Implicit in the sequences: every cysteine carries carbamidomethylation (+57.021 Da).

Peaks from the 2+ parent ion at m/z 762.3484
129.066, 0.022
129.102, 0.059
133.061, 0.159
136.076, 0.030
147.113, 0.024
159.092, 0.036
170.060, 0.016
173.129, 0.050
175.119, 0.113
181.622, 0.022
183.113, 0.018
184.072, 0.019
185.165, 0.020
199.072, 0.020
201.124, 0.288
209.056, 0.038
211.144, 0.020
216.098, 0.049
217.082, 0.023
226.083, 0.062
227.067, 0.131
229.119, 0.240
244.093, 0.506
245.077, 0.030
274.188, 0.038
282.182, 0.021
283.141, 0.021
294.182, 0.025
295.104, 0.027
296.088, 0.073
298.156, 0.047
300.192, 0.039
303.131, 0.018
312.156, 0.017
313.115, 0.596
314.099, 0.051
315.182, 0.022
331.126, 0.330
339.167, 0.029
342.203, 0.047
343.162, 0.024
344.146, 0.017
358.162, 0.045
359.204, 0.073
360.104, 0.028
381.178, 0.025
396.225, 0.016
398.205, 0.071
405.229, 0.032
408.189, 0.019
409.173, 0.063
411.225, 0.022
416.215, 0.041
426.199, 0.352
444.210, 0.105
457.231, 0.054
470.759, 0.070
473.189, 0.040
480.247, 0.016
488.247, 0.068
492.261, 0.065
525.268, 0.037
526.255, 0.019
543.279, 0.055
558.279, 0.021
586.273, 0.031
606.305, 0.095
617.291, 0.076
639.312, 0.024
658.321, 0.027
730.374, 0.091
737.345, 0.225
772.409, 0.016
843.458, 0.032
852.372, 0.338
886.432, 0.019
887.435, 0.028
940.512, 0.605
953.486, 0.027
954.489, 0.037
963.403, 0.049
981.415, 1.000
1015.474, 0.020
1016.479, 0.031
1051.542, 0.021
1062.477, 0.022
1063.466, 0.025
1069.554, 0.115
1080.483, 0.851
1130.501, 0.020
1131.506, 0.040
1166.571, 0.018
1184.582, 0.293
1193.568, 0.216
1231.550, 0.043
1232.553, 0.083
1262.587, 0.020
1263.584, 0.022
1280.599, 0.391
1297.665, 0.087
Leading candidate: DQSLVEDMNSMVR (almost certain, 99%)
Modifications: none | Monoisotopic mass: 1522.6756 Da | Error: +4.4 ppm | Share of listed intensity explained: 68% | Bonds covered: 11 of 12
Assignments: 981.42 y8, 1080.48 y9, 313.12 b3-H2O, 244.09 b2, 1280.60 y11, 426.20 b4-H2O, 852.37 y7, 331.13 b3, 201.12 int(SL), 229.12 int(VE), 737.35 y6, 1193.57 y10, 227.07 b2-NH3, 175.12 y1, 444.21 b4, 606.31 y5, 492.26 y4, 226.08 b2-H2O, 543.28 b5, 457.23 int(LVED), 314.10 b3-NH3, 173.13 int(SL-CO), 216.10 a2, 963.40 y8-H2O, 342.20 int(LVE), 416.22 a4, 300.19 int(SLV), 274.19 y2, 525.27 b5-H2O, 405.23 y3, 245.08 int(ED), 1063.47 y9-NH3, 217.08 int(ED-CO), 1263.58 y11-NH3, 1062.48 y9-H2O, 282.18 int(SLV-H2O), 1262.59 y11-H2O, 526.26 b5-NH3, 303.13 a3, 183.11 int(SL-H2O), 344.15 int(VED)
Likely co-fragmented peptide: WKPANLNEVTDEDLNSYFK [z=3] - 147.11 y1, 294.18 y2, 315.18 b2, 658.32 y5, 886.43 y7, 953.49 b8, 1015.47 y8, 1130.50 y9, 1231.55 y10

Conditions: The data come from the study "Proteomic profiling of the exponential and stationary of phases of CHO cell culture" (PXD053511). The sample was obtained from Cricetulus griseus. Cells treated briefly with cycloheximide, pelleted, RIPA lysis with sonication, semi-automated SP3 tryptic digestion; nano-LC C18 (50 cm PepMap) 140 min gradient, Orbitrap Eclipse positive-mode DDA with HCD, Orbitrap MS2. Experimental condition: strain: CHO-K1GS (non-antibody producing); material: cell pellet; medium: CD FortiCHO with 4 mM L-glutamine; treatment: cycloheximide before harvest; dose: 100 µg/ml for 5 min; time: 96 h (exponential phase). Digest: trypsin. The peptide ions were fragmented by HCD; the mass spectrometer was Orbitrap Eclipse.